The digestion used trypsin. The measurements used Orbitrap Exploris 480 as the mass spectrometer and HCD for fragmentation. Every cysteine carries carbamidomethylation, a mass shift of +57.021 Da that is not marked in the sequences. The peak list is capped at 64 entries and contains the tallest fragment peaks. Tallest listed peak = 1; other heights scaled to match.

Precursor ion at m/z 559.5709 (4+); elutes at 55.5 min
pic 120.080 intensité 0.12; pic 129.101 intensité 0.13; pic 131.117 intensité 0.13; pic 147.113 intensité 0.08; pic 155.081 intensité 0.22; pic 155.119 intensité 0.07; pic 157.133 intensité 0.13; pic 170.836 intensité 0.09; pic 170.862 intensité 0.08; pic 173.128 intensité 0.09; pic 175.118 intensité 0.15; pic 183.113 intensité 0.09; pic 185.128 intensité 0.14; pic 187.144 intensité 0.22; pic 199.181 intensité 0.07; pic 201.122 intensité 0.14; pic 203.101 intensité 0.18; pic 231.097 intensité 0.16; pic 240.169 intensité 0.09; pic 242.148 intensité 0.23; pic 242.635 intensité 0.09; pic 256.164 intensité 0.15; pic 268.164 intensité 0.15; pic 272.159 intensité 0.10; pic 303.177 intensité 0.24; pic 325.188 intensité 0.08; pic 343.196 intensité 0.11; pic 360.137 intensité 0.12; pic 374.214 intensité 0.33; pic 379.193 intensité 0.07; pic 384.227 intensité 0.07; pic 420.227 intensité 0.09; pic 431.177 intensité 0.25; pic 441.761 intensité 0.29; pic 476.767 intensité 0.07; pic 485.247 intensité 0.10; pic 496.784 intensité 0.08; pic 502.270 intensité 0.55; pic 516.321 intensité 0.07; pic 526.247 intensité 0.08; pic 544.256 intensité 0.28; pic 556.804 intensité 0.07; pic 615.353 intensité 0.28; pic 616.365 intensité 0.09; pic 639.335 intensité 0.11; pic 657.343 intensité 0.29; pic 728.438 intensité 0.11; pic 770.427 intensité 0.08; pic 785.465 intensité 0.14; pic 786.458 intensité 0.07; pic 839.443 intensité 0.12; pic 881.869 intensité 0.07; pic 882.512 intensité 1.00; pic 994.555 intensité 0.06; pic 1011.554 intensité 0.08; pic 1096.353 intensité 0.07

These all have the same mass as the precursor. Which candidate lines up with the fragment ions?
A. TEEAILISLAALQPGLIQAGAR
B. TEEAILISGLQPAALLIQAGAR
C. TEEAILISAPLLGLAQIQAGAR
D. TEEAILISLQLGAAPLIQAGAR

The answer is A. Counting the matched b and y ions gives 15 for A, 12 for B, 11 for C and 12 for D.

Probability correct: 99%
Ions assigned: 155.08 -> int PG | 157.13 -> int AI-CO | 173.13 -> int IS-CO | 175.12 -> y1 | 183.11 -> int IS-H2O | 185.13 -> int AI | 201.12 -> int IS | 203.10 -> a2 | 231.10 -> b2 | 242.15 -> int LQ | 256.16 -> int LAA | 268.16 -> int PGL | 272.16 -> int SLA | 303.18 -> y3 | 343.20 -> int SLAA | 360.14 -> b3 | 374.21 -> y4 | 431.18 -> b4 | 441.76 -> y9 2+ | 485.25 -> y5-NH3 | 502.27 -> y5 | 526.25 -> b5-H2O | 544.26 -> b5 | 615.35 -> y6 | 639.34 -> b6-H2O | 657.34 -> b6 | 728.44 -> y7 | 770.43 -> b7 | 785.47 -> y8 | 839.44 -> b8-H2O | 882.51 -> y9